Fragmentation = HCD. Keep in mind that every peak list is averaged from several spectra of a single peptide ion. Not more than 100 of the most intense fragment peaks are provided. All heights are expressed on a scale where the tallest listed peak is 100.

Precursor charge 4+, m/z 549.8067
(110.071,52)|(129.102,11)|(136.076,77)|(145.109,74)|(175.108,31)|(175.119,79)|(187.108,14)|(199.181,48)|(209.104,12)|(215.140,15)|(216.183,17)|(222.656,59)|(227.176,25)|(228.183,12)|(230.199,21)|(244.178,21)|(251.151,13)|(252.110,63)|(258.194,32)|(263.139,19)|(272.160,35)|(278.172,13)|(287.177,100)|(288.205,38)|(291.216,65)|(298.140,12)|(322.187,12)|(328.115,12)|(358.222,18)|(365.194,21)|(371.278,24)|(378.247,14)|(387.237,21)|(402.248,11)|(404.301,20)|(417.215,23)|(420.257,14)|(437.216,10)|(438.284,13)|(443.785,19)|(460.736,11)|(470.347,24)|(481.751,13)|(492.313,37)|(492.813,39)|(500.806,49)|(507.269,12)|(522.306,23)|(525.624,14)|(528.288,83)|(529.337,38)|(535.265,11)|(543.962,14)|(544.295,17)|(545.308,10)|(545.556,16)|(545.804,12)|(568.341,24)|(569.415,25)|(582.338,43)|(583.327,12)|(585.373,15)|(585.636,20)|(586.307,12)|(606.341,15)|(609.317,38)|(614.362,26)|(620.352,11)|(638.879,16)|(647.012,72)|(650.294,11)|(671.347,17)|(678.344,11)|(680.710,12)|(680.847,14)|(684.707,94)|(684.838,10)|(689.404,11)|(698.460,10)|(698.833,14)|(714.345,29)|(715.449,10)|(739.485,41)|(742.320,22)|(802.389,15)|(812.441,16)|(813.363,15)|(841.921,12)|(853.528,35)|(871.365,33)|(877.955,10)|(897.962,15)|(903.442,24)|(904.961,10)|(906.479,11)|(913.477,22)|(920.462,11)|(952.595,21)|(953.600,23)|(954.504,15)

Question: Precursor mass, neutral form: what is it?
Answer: 2195.198 Da. Working: subtract the proton mass 1.00728 from the m/z, then multiply by 4.

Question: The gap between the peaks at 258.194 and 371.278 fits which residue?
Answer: Observed 113.084, residue mass 113.084, matched to leucine or isoleucine (L/I).

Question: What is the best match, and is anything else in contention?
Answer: (itraq4)-ILAGDK(itraq4)NYITMDELRR
Certainty: near certain, 99%

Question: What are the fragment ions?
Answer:
175.119,y1+
222.656,y3++
287.177,y4++
920.462,y7+
460.736,y7++
528.288,y11+++
877.955,y13++
585.636,y13+++
913.477,y14++
609.317,y14+++
647.012,y15+++
258.194,b1+
371.278,b2+
614.362,b5+
443.785,b6++
500.806,b7++
582.338,b8++
638.879,b9++
689.404,b10++
812.441,b12++
278.172,y4-H2O++
671.347,y5-NH3+
802.389,y6-NH3+
903.442,y7-NH3+
904.961,y14-NH3++
230.199,a1+
545.308,precursor-H2O++++
545.556,precursor-NH3++++
136.076,immonium Y
145.109,intact tag
545.804,precursor-NH3++++ isotope

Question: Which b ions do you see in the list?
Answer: b1, b2, b5, b6, b7, b8, b9, b10 and b12.

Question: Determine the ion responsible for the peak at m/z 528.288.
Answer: m/z 528.288 is assigned as y11+++, that is, the last 11 residues (KNYITMDELRR), charge 3+.